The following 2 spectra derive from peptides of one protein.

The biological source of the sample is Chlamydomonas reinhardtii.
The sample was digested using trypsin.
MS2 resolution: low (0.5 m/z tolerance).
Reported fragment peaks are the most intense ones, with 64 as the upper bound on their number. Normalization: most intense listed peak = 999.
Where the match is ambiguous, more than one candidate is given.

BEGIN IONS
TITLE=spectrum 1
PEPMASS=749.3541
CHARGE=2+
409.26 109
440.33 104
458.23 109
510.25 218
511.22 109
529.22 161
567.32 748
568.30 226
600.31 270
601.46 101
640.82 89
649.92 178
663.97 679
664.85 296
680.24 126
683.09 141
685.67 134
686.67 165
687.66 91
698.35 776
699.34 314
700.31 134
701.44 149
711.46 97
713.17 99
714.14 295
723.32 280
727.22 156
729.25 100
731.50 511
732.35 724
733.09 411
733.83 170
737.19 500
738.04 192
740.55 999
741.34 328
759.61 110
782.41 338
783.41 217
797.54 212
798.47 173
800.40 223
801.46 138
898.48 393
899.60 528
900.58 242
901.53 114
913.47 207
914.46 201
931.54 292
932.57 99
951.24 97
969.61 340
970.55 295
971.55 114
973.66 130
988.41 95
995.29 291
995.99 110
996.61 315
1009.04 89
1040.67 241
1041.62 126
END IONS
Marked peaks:
- y3 +FSR, 409.26
- y4 +T, 510.25
- y5 +G, 567.32
- y6 +M, 698.35
- y7 +V, 797.54
- y8 +T, 898.48
- y9 +A, 969.61
- y10 +A, 1040.67
- b5, 458.23
- b6 +A, 529.22
- b7 +A, 600.31
- b8 +T, 701.44
- b9 +V, 800.40
- b10 +M, 931.54
- b11 +G, 988.41
- b9-H2O, 782.41
- b10-H2O, 913.47
- precursor-H2O++, 740.55
- y5 13C, 568.30
- b7 13C, 601.46
- y6 13C, 699.34
- b9-H2O 13C, 783.41
- b9 13C, 801.46
- b10 13C, 932.57
- y10 13C, 1041.62
Suggested sequence: AEDAAAATVMGTFSR
Probability correct: 0.99

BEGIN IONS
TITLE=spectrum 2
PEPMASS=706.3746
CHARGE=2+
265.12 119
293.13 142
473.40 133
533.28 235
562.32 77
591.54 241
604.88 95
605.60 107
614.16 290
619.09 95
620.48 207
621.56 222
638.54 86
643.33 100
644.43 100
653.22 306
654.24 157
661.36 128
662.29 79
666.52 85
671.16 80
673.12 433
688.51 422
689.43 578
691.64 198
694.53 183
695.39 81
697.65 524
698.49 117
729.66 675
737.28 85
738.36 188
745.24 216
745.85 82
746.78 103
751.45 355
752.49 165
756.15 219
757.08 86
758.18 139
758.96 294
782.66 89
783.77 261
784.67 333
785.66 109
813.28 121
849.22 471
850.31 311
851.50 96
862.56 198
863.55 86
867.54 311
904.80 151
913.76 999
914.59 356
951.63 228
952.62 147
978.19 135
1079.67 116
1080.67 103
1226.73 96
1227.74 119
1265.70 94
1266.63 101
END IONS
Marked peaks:
- y4, 473.40
- y5 +F, 620.48
- y6 +M, 751.45
- y8 +TV, 951.63
- y9 +Q, 1079.67
- y10 +F, 1226.73
- y10++, 614.16
- b5, 562.32
- b6 +V, 661.36
- b11, 1265.70
- b6-H2O, 643.33
- precursor-H2O++, 697.65
- y6 13C, 752.49
- y8 13C, 952.62
Suggested sequence: GQFQTVMFQVVK
Probability correct: 0.99

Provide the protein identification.
Uncharacterized protein (CHLRE_09g396438v5, A0A2K3DEL6).